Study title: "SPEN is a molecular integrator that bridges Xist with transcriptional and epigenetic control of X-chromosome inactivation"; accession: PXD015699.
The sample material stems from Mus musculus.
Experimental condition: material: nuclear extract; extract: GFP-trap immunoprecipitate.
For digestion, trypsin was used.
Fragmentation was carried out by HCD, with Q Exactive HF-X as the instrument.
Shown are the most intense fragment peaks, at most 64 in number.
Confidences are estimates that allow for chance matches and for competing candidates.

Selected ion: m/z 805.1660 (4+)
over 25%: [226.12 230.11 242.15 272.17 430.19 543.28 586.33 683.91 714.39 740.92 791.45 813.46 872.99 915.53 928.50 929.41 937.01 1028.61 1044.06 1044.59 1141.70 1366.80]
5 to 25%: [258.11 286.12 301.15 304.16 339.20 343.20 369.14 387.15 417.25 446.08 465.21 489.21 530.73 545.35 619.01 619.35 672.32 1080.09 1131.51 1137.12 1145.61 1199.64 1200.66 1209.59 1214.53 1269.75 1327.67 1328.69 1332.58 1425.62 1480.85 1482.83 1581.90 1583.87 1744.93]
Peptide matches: {"TQAEIEQEMATLQYTNPQLLEQLKIER": "very high, 99%"}
Modified residues: none | Formula: C139H229N37O48S | Mass error: +0.4 ppm | Backbone bonds with an ion: 19 of 26 | Taxon: Mus musculus | Stretches of unproven order: T1-Q2, Q7-E8, M9-A10, T11-L12, E21-L23, E26-R27
Ion assignments: 683.91 = y11++; 1366.80 = y11+; 929.41 = b8+; 872.99 = y14++; 928.50 = y15-NH3++; 937.01 = y15++; 230.11 = b2+; 1028.61 = y8+; 791.45 = y13++; 915.53 = y7+; 1141.70 = y9+; 740.92 = y12++; 430.19 = b4+; 226.12 = int PQ; 242.15 = int LQ; 543.28 = b5+; 1044.06 = y17++; 417.25 = y3+; 672.32 = b6+; 1214.53 = b11-H2O+; 301.15 = b3+; 1480.85 = y12+; 258.11 = int EQ; 1581.90 = y13+; 545.35 = y4+; 1131.51 = b10+; 304.16 = y2+; 1269.75 = y10+; 343.20 = int TLQ; 339.20 = int PQL; 1200.66 = y20-H2O++; 369.14 = int EQE-H2O; 387.15 = int EQE; 1744.93 = y14+